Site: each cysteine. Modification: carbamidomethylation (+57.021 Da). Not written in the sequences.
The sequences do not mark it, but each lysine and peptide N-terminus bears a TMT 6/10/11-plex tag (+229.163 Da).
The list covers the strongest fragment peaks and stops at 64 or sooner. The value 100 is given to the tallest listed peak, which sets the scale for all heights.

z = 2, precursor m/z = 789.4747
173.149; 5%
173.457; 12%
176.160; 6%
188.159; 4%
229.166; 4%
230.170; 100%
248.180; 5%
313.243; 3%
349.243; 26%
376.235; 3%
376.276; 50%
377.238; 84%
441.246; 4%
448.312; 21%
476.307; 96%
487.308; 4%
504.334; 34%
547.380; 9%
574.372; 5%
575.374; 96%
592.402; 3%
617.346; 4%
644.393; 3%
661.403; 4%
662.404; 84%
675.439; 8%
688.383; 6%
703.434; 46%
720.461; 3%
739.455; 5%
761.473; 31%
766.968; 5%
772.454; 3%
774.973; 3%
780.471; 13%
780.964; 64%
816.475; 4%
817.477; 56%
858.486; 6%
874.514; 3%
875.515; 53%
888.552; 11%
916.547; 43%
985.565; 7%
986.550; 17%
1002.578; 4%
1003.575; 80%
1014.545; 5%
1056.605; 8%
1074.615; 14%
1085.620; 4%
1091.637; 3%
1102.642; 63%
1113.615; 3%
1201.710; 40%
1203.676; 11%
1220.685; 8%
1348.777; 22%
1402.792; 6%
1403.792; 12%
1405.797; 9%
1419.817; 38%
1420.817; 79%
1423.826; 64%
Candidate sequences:
1. FVVQNVSAQK | almost certain, 99%
Modified residues: only the fixed ones | Chemical formula: C66[13C]8H122N16[15N]2O19 | Calculated mass: 1576.9343 Da | Explained intensity: 77% | Organism: Homo sapiens | Stretches of unproven order: none
Peak identities:
m/z 230.170: cleaved tag
m/z 349.243: a1
m/z 376.276: y1
m/z 377.238: b1
m/z 441.246: int. VVQN
m/z 448.312: a2
m/z 476.307: b2
m/z 487.308: y2-NH3
m/z 504.334: y2
m/z 547.380: a3
m/z 575.374: b3
m/z 644.393: y4-H2O
m/z 662.404: y4
m/z 675.439: a4
m/z 703.434: b4
m/z 761.473: y5
m/z 780.471: parent-H2O(2+)
m/z 780.964: parent-NH3(2+)
m/z 817.477: b5
m/z 858.486: y6-NH3
m/z 875.515: y6
m/z 888.552: a6
m/z 916.547: b6
m/z 985.565: b7-H2O
m/z 986.550: b7-NH3
m/z 1003.575: b7
m/z 1056.605: b8-H2O
m/z 1074.615: b8
m/z 1085.620: y8-NH3
m/z 1102.642: y8
m/z 1201.710: y9

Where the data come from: Species of origin: Homo sapiens. Sample conditions: material: sperm from semen; clinical group: normal. Protein digestion was performed with trypsin. The mass spectrometer used was Orbitrap Fusion, with HCD as the fragmentation method.